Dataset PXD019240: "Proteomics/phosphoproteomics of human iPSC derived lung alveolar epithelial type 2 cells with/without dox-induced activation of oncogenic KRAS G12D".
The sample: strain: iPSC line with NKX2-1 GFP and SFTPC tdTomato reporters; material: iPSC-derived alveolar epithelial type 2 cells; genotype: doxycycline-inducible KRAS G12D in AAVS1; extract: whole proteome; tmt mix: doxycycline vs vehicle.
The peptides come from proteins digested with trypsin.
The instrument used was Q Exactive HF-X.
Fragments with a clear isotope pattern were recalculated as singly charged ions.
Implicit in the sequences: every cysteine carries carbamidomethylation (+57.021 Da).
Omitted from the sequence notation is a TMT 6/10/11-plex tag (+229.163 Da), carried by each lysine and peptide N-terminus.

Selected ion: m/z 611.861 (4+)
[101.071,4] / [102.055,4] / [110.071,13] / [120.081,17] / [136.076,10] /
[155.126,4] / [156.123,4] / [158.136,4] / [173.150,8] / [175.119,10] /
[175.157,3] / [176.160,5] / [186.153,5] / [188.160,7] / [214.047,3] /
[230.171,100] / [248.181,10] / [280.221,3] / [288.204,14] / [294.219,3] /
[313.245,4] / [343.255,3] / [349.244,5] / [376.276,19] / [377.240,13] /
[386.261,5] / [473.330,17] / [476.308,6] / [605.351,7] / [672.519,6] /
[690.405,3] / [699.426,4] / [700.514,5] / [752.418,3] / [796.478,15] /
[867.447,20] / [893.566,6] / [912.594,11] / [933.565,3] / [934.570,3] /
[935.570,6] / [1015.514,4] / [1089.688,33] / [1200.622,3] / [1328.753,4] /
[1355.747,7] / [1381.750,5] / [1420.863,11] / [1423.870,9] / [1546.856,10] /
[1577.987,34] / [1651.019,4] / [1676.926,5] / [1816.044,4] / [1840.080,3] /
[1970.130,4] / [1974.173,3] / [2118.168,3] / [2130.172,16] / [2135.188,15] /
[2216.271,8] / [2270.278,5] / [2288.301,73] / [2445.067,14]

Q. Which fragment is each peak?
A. 102.055 immonium E, 120.081 immonium F, 230.171 intact tag, 349.244 a1, 376.276 y1, 377.240 b1, 476.308 b2, 605.351 b3, 752.418 b4, 867.447 b5, 893.566 y3, 1089.688 y5, 1355.747 b7, 1577.987 y7, 1840.080 y9

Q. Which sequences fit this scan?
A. {"FVEFDMKPVCKK": "99%"}

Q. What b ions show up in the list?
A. b1, b2, b3, b4, b5 and b7.

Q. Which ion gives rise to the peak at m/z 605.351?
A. For m/z 605.351, the assignment is b3: the first 3 residues (FVE), charge 1+.

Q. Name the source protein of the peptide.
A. LIM and senescent cell antigen-like-containing domain protein 1 (LIMS1, P48059), residues 291 to 302.